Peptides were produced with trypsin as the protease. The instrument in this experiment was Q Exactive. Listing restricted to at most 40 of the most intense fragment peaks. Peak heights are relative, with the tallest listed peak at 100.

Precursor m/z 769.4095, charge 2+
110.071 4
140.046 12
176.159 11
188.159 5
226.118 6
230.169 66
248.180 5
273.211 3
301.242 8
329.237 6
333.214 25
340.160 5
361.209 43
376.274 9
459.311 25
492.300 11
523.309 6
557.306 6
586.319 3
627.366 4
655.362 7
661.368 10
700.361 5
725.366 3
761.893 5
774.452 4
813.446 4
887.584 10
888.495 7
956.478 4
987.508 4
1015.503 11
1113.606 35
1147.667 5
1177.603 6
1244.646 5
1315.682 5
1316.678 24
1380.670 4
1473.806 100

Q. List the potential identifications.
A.
* [TMT6plex]-MPQNLSDM[Oxidation]K[TMT6plex], 0.99

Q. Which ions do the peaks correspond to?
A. cleaved tag 230.169, a1 333.214, int(PQN) 340.160, b1 361.209, y1 376.274, y2-CH4SO 459.311, y2 523.309, b3 586.319, y4-CH4SO 661.368, b4 700.361, y4 725.366, y5-CH4SO 774.452, b5 813.446, y6-CH4SO 888.495, a7 987.508, b7 1015.503, y8-CH4SO 1113.606, y8 1177.603

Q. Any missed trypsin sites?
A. Zero missed sites.

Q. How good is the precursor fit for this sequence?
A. The deviation from the calculated m/z of 769.4096 is -0.1 ppm.